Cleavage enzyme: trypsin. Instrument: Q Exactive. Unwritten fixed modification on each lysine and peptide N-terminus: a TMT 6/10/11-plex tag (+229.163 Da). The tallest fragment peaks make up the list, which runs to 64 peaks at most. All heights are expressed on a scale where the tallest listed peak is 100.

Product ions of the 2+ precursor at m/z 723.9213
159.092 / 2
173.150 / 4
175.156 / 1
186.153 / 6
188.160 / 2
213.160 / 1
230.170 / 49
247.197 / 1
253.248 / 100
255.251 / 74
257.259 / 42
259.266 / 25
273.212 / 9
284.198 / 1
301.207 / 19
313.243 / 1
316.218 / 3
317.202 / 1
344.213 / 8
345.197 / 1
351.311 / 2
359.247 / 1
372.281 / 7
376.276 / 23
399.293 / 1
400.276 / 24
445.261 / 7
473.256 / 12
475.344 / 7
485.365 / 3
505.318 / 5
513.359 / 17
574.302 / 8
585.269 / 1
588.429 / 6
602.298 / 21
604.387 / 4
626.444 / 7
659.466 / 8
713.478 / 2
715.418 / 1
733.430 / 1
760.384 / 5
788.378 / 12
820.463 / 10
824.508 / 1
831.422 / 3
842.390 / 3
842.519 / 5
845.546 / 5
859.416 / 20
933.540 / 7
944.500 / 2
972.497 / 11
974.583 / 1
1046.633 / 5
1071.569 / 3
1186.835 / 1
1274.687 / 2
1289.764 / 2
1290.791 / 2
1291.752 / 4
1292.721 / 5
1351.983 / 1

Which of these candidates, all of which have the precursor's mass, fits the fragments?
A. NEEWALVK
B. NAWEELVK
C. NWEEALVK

It's A: NEEWALVK. Matched b and y ions by option: 13 for A, 7 for B and 9 for C.

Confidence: 99%
Ions assigned: tag ion = 230.170, y1 = 376.276, b3 = 602.298, b5 = 859.416, b2 = 473.256, b4 = 788.378, b6 = 972.497, b1 = 344.213, a3 = 574.302, y4 = 659.466, y2 = 475.344, a2 = 445.261, y3 = 588.429, a4 = 760.384, y5 = 845.546, a1 = 316.218, b5-NH3 = 842.390, a5 = 831.422, b7 = 1071.569, imm W = 159.092, a6 = 944.500, y6 = 974.583, y1-NH3 = 359.247, b3-NH3 = 585.269, internal ALV = 284.198
Further peaks fit a co-eluting peptide: AVIISEVEK, 2+, precursor 723.45. Ions: b2 = 400.276, y2 = 505.318, b3 = 513.359, y3 = 604.387, b4 = 626.444, b5 = 713.478, y4 = 733.430, y5 = 820.463, b6 = 842.519, y6 = 933.540, y7 = 1046.633